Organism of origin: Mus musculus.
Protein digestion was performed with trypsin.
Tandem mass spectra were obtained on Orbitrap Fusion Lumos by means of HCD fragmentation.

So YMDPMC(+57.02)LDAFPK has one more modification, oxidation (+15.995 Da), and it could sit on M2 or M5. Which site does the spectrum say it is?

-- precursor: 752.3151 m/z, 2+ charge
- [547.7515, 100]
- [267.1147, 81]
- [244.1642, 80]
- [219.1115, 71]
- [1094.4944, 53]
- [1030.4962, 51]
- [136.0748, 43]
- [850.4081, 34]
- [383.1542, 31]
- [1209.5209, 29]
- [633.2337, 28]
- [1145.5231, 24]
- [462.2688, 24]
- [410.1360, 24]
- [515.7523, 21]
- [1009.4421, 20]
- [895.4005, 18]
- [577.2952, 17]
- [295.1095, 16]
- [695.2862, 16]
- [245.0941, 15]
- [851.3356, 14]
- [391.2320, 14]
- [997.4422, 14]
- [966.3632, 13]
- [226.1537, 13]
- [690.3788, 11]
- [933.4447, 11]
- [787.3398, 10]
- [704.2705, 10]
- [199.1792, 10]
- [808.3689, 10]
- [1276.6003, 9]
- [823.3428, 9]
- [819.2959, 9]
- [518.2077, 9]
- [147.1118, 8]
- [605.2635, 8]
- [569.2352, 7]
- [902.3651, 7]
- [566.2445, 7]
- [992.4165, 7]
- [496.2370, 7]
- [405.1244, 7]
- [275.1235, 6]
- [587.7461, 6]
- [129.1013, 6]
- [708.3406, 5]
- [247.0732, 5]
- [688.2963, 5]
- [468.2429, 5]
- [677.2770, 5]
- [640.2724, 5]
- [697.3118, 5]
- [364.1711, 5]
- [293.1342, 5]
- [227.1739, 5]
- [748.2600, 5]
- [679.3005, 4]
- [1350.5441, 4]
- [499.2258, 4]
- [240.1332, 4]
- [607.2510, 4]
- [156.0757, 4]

M5 is the modified position, so the peptide reads YMDPM(+15.99)C(+57.02)LDAFPK. The assignment to M5 agrees with y9^2+ at 547.7515, y9 at 1094.4944 and y10 at 1209.5209, while the assignment to M2 does not.

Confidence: 99%
Peak annotations: 129.1013 y1-H2O, 136.0748 imm(Y), 147.1118 y1, 219.1115 AF internal, 226.1537 y2-H2O, 244.1642 y2, 245.0941 PM(+15.99) internal, 247.0732 MD internal, 267.1147 a2, 295.1095 b2, 391.2320 y3, 405.1244 PM(+15.99)C(+57.02) internal, 410.1360 b3, 462.2688 y4, 499.2258 y8^2+, 515.7523 y9-CH4SO^2+, 518.2077 PM(+15.99)C(+57.02)L internal, 547.7515 y9^2+, 577.2952 y5, 605.2635 y10^2+, 633.2337 PM(+15.99)C(+57.02)LD internal, 690.3788 y6, 704.2705 PM(+15.99)C(+57.02)LDA internal, 850.4081 y7, 933.4447 y8-CH4SO, 997.4422 y8, 1030.4962 y9-CH4SO, 1094.4944 y9, 1145.5231 y10-CH4SO, 1209.5209 y10